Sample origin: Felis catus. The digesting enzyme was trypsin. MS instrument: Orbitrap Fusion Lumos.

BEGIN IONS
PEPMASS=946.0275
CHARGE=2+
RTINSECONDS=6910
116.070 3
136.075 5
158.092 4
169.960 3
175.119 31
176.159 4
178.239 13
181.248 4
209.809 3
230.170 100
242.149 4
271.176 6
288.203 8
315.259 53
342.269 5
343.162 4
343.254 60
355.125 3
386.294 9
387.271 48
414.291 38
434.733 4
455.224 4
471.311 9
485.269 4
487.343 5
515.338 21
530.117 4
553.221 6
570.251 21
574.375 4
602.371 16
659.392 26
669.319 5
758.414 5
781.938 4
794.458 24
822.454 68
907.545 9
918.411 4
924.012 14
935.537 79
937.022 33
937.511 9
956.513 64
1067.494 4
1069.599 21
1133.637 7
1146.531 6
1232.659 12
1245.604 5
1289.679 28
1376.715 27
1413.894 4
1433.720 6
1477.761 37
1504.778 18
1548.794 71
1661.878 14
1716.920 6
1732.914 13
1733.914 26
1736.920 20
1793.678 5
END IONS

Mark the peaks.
[(136.08, "Y immonium"), (158.09, "y1-NH3"), (175.12, "y1"), (230.17, "intact tag"), (271.18, "y2-NH3"), (288.20, "y2"), (315.26, "a1"), (343.16, "internal QDV"), (343.25, "b1"), (386.29, "a2"), (387.27, "y3"), (414.29, "b2"), (455.22, "internal PTQQ"), (485.27, "y4-NH3"), (487.34, "a3"), (515.34, "b3"), (570.25, "internal PTQQD"), (574.38, "a4"), (602.37, "b4"), (659.39, "b5"), (669.32, "internal PTQQDV"), (758.41, "y6"), (794.46, "a6"), (822.45, "b6"), (907.55, "a7"), (935.54, "b7"), (937.02, "prec-H2O(2+)"), (937.51, "prec-NH3(2+)"), (956.51, "y8"), (1069.60, "y9"), (1133.64, "b9"), (1232.66, "y10"), (1289.68, "y11"), (1376.72, "y12"), (1477.76, "y13"), (1504.78, "b12"), (1548.79, "y14"), (1716.92, "b14")]

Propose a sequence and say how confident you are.
(+229.16)-IATSGYLPTQQDVLR, very strong

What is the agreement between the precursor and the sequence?
The calculated m/z is 946.0280, so the error is -0.5 ppm.

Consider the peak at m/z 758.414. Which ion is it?
The peak at m/z 758.414 is y6: the last 6 residues (QQDVLR), charge 1+.

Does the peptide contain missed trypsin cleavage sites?
There are none.

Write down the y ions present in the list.
y1, y2, y3, y6, y8, y9, y10, y11, y12, y13 and y14.